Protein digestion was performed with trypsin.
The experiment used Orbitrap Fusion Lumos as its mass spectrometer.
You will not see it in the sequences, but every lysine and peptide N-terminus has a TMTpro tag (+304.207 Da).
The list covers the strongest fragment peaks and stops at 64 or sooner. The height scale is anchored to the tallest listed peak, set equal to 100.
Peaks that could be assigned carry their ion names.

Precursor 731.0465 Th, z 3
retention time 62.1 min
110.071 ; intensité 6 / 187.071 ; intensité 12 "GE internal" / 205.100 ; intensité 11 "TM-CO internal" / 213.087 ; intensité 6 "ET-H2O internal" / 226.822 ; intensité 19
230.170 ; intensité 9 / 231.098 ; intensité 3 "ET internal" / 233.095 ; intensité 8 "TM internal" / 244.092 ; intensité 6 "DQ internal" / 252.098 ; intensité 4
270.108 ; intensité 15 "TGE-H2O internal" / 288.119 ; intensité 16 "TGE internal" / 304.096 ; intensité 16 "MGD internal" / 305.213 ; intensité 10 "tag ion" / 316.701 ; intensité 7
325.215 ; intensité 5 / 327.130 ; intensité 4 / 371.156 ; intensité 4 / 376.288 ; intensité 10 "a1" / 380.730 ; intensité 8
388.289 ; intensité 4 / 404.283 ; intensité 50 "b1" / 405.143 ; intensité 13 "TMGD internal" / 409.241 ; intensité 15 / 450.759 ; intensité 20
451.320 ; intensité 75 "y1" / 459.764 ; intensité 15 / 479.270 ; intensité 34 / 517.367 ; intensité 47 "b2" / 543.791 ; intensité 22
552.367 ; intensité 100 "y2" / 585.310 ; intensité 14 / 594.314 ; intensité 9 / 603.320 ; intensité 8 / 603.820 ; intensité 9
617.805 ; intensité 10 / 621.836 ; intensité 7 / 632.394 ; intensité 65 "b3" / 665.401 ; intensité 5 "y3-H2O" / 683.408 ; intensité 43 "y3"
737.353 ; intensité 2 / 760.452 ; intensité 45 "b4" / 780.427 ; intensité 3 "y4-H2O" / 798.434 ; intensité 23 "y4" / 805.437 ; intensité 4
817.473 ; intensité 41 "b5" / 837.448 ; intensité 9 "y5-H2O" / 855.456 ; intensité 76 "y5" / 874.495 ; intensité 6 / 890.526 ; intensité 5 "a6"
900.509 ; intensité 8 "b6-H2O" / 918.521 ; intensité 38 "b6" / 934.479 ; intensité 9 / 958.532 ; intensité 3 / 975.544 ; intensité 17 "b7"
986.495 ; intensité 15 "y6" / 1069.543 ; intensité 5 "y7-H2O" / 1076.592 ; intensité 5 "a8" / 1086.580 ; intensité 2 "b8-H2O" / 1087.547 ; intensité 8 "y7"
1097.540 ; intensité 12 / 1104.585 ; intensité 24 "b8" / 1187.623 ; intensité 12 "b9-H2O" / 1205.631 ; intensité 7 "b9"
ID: VIDQGTGETMGDMTK
Est. probability: 99%
Modified residues: only the fixed ones | Chemical formula: C79[13C]14H157N19[15N]4O32S2 | Calculated monoisotopic mass: 2190.1158 Da | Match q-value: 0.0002 | Precursor neutral mass: 2190.118 Da